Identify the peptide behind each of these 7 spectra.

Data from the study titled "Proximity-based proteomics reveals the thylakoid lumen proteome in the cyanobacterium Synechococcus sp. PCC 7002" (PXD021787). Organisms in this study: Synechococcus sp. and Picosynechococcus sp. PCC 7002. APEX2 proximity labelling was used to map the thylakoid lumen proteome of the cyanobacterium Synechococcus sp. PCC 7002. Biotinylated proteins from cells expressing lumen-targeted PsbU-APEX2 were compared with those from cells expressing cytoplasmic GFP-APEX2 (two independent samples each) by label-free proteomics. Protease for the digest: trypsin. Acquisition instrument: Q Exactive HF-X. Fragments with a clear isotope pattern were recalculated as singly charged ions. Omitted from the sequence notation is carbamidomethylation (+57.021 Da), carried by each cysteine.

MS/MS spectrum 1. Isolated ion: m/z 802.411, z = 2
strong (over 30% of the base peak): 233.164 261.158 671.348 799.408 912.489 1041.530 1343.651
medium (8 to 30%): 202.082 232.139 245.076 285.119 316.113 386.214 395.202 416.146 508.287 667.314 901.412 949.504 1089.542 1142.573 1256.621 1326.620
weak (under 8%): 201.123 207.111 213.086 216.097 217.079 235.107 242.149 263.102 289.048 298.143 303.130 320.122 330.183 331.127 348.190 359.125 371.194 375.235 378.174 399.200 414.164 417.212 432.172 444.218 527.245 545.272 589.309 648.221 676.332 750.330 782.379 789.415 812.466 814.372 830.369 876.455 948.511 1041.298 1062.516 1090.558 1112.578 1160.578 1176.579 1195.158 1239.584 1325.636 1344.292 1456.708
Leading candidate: FLSNTELQYLYGR 99%
PTMs: none
Molecular formula: C74H110N18O22
Source protein: C-phycocyanin subunit alpha (cpcA, P03943)
Order not shown by the fragments: F1-L2, G12-R13
Assignments:
mz,ion
1343.65,y(11)
233.16,a(2)
912.49,y(7)
1041.53,y(8)
799.41,y(6)
261.16,b(2)
671.35,y(5)
1142.57,y(9)
1256.62,y(10)
395.20,y(3)
232.14,y(2)
1326.62,y(11)-NH3
508.29,y(4)
285.12,SNT-H2O internal
202.08,SN internal
545.27,b(5)-H2O
303.13,SNT internal
1325.64,y(11)-H2O
348.19,b(3)
1239.58,y(10)-NH3
216.10,NT internal
782.38,y(6)-NH3
378.17,y(3)-NH3
242.15,LQ internal
432.17,SNTE internal
330.18,b(3)-H2O
444.22,b(4)-H2O
201.12,LS internal

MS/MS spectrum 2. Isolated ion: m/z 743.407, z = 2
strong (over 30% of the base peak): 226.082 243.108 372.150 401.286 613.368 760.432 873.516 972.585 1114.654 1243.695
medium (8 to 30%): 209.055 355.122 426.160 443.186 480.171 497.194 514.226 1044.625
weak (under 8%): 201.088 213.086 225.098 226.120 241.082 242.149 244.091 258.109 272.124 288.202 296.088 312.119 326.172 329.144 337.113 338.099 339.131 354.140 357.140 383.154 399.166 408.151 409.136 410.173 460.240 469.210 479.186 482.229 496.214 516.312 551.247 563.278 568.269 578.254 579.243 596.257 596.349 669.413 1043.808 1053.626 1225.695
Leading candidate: NQEAAVLFPDLLR 99%
PTMs: none
Molecular formula: C67H108N18O20
Source protein: TPR repeat-containing protein SYNPCC7002_A0425 (SYNPCC7002_A0425, P19737)
Order not shown by the fragments: N1-Q2, L12-R13
Assignments:
mz,ion
873.52,y(7)
760.43,y(6)
1114.65,y(10)
1243.70,y(11)
972.59,y(8)
243.11,b(2)
613.37,y(5)
372.15,b(3)
401.29,y(3)
226.08,b(2)-NH3
443.19,b(4)
355.12,b(3)-NH3
514.23,b(5)
426.16,b(4)-NH3
497.19,b(5)-NH3
329.14,QEA internal
258.11,QE internal
272.12,EAA internal
326.17,PDL internal
1225.70,y(11)-H2O
213.09,PD internal
288.20,y(2)
354.14,b(3)-H2O
516.31,y(4)
496.21,b(5)-H2O
225.10,b(2)-H2O
242.15,AAV internal
201.09,EA internal

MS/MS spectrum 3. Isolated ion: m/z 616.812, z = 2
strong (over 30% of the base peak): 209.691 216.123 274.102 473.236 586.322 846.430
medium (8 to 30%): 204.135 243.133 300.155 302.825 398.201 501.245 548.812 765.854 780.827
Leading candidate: SGELPYLGPDGK 90%
PTMs: none
Molecular formula: C55H85N13O19
Source protein: S-adenosylmethionine synthase (metK, B1XPB0)
Order not shown by the fragments: S1-E3, P5-Y6, G8-D10, G11-K12
Assignments:
mz,ion
274.10,b(3)
846.43,y(8)
473.24,y(5)
586.32,y(6)
204.14,y(2)
398.20,y(4)-H2O
243.13,EL internal
300.16,GEL internal

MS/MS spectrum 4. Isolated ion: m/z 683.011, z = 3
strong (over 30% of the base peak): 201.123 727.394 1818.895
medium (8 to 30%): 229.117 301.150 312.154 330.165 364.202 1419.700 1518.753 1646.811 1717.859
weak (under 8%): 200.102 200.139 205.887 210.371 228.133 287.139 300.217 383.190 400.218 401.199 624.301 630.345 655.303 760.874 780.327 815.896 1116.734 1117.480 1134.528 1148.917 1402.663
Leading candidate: DITAQVTAIEYDPNRNAR 99%
PTMs: none
Molecular formula: C86H139N27O31
Source protein: Large ribosomal subunit protein uL2 (rplB, B1XJT6)
Order not shown by the fragments: D1-I2, T7-A8, E10-D12, N14-R18
Assignments:
mz,ion
201.12,a(2)
727.39,y(6)
1818.90,y(16)
1419.70,y(12)
229.12,b(2)
1518.75,y(13)
312.15,b(3)-H2O
1717.86,y(15)
1646.81,y(14)
364.20,y(6)^2+
330.17,b(3)
301.15,TAQ internal
383.19,b(4)-H2O
200.14,QV-CO internal
1402.66,y(12)-NH3
400.22,TAQV internal
401.20,b(4)
1134.53,y(9)
1117.48,y(9)-NH3
200.10,AQ internal
630.35,y(5)
624.30,y(10)^2+
228.13,QV internal

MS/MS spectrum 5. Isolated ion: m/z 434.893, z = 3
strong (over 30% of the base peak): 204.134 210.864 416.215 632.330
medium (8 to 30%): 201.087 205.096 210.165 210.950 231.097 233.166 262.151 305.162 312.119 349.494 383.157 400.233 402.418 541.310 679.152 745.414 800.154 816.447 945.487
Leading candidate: SAQAEALAEREK 90%
PTMs: none
Molecular formula: C53H91N17O21
Source protein: ATP synthase subunit b' (atpF2, B1XHZ1)
Order not shown by the fragments: S1-A4, A8-K12
Assignments:
mz,ion
632.33,y(5)
816.45,y(7)
745.41,y(6)
945.49,y(8)

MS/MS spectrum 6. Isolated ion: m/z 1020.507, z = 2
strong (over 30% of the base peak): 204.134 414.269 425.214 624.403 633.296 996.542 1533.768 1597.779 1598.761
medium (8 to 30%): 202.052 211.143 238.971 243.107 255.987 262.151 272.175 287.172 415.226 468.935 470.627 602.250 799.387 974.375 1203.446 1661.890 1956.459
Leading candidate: GSGIGAPLM[+15.9949]EDGWEPLPIGK 90%
PTMs: oxidation on M9
Molecular formula: C91H142N22O29S
Source protein: 1-deoxy-D-xylulose-5-phosphate synthase (dxs, B1XKC5)
Order not shown by the fragments: G1-A6, P7-D11, G12-E14, P15-L16, P17-I18, G19-K20
Assignments:
mz,ion
414.27,y(4)
624.40,y(6)
1597.78,y(14)
204.13,y(2)
425.21,b(6)-H2O
996.54,y(9)
211.14,PL internal
799.39,y(14)^2+

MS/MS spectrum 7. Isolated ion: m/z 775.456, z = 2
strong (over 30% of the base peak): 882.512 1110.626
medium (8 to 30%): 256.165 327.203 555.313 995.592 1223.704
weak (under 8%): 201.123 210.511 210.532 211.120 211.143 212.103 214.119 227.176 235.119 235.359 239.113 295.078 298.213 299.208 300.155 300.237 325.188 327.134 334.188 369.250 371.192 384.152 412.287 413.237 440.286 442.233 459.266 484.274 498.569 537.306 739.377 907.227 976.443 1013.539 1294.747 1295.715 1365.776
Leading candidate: IAAAIDIPVQVGGGLR 90%
PTMs: none
Molecular formula: C69H120N20O20
Source protein: 1-(5-phosphoribosyl)-5-[(5-phosphoribosylamino)methylideneamino] imidazole-4-carboxamide isomerase (hisA, B1XQI2)
Order not shown by the fragments: I1-A2, P8-V11, G12-R16
Assignments:
mz,ion
882.51,y(9)
1110.63,y(11)
256.17,b(3)
327.20,b(4)
995.59,y(10)
1223.70,y(12)
555.31,b(6)
299.21,a(4)
214.12,AAA internal
325.19,PVQ internal
371.19,AAID internal
300.16,AID internal
1365.78,y(14)
459.27,y(5)
211.14,IP internal
1294.75,y(13)
440.29,b(5)
413.24,AIDI internal
537.31,b(6)-H2O